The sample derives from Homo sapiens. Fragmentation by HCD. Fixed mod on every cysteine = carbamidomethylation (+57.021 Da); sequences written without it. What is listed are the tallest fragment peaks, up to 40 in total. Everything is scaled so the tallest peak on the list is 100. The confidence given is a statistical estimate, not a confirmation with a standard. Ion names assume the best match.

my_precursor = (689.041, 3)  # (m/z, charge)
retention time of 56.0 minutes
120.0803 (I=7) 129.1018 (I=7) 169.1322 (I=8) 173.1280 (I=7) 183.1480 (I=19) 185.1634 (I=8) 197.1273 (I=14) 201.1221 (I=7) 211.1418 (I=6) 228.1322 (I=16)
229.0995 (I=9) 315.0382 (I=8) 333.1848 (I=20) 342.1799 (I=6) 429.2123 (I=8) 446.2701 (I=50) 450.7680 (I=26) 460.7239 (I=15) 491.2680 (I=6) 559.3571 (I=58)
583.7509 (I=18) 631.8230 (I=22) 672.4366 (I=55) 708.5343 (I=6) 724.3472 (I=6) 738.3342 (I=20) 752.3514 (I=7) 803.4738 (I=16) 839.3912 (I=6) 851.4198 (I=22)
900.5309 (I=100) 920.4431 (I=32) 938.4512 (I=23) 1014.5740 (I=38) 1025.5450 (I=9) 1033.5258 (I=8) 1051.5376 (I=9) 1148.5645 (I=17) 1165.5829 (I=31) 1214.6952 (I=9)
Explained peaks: a2 (169.1322); int. LS-CO (173.1280); b2 (197.1273); int. LS (201.1221); int. NL (228.1322); int. PM (229.0995); y3 (333.1848); int. PML (342.1799); y4 (446.2701); y8++ (450.7680); y5 (559.3571); y6 (672.4366); b7 (738.3342); y7 (803.4738); b8 (851.4198); y8 (900.5309); b9-H2O (920.4431); b9 (938.4512); y9 (1014.5740); b10-H2O (1033.5258); b10 (1051.5376); b11-NH3 (1148.5645); b11 (1165.5829); y11 (1214.6952)
First choice: VPPDSQNLSINPMLLLTGR - 99%
PTMs: none | Explained intensity: 79% | Cleavages seen: 11 of 18 | Protein: Alcohol dehydrogenase 1C (ADH1C, P00326) | Location: 295-313 | Species: Homo sapiens